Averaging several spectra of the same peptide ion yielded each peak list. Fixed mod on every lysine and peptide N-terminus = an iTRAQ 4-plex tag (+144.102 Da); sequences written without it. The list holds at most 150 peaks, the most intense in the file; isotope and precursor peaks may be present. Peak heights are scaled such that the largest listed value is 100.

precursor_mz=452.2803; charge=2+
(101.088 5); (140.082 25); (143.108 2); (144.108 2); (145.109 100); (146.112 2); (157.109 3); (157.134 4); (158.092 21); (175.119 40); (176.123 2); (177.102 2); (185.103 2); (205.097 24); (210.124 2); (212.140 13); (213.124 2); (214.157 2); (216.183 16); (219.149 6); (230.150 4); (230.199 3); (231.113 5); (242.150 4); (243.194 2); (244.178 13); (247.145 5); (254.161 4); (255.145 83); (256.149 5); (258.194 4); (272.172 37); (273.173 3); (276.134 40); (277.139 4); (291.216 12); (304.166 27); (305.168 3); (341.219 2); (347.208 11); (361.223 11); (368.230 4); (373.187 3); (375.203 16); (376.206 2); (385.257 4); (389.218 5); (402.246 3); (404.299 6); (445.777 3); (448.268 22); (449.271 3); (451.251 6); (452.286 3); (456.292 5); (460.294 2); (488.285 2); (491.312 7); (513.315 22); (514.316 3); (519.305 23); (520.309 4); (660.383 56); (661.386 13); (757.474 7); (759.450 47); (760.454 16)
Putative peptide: VFGAIPR (almost certain, 99%)
Modified residues: only the fixed ones
Elemental formula: C40[13C]3H70N11[15N]O9
Calculated monoisotopic mass: 902.5460 Da
Explained intensity: 69%
Order not shown by the fragments: none
What each peak is: 145.109: cleaved tag, 146.112: cleaved tag M+1, 157.109: y1-H2O, 158.092: y1-NH3, 175.119: y1, 176.123: y1 M+1, 177.102: int. FG-CO, 205.097: int. FG, 216.183: a1, 242.150: int. GAI, 244.178: b1, 254.161: y2-H2O, 255.145: y2-NH3, 256.149: y2-NH3 M+1, 272.172: y2, 273.173: y2 M+1, 276.134: int. FGA, 277.139: int. FGA M+1, 368.230: y3-NH3, 385.257: y3, 389.218: int. FGAI, 448.268: b3, 449.271: b3 M+1, 452.286: precursor++, 456.292: y4, 491.312: a4, 513.315: y5, 514.316: y5 M+1, 519.305: b4, 520.309: b4 M+1, 660.383: y6, 661.386: y6 M+1

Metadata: The sample comes from Arabidopsis thaliana. Tandem mass spectra were obtained by HCD.